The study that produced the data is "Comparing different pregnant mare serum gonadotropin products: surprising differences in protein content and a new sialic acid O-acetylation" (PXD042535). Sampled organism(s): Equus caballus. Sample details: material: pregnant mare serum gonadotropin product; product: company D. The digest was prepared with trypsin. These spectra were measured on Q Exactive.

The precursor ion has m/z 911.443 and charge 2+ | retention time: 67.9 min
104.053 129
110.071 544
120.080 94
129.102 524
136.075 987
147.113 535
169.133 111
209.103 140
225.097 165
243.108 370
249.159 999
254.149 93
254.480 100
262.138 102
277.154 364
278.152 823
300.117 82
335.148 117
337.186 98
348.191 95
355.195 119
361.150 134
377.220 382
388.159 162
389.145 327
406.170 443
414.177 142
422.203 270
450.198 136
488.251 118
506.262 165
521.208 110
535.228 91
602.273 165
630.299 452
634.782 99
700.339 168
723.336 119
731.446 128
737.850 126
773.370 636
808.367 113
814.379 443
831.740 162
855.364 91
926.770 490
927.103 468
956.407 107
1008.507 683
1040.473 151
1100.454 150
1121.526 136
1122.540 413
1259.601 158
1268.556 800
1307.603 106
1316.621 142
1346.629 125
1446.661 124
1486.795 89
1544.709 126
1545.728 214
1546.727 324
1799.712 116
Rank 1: YIAGASHNPEYLEVMK (firm, 99%)
Calculated monoisotopic mass: 1820.8767 Da
Backbone bonds with an ion: 12 of 15
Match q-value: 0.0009
Protein match: Lipocalin/cytosolic fatty-acid binding domain-containing protein (LOC100050100, A0A9L0RPN5)
Organism: Equus caballus
Neutral mass: 1820.871 Da
Specificity: one end was not made by the enzyme
Order not fixed by the main ion series: Y1-I2, G4-A5, P9-E10
Matched peaks: 104.053: imm M; 110.071: imm H; 129.102: y1-H2O; 136.075: imm Y; 147.113: y1; 225.097: int(SH); 249.159: a2; 277.154: b2; 278.152: y2; 348.191: b3; 377.220: y3; 488.251: y4-H2O; 506.262: y4; 602.273: b11++; 630.299: y10++; 700.339: b7; 723.336: b13++; 737.850: y13++; 773.370: y14++; 814.379: b8; 1008.507: y8; 1040.473: b10; 1122.540: y9; 1259.601: y10; 1316.621: b12; 1346.629: y11; 1545.728: y14; 1546.727: y14 M+1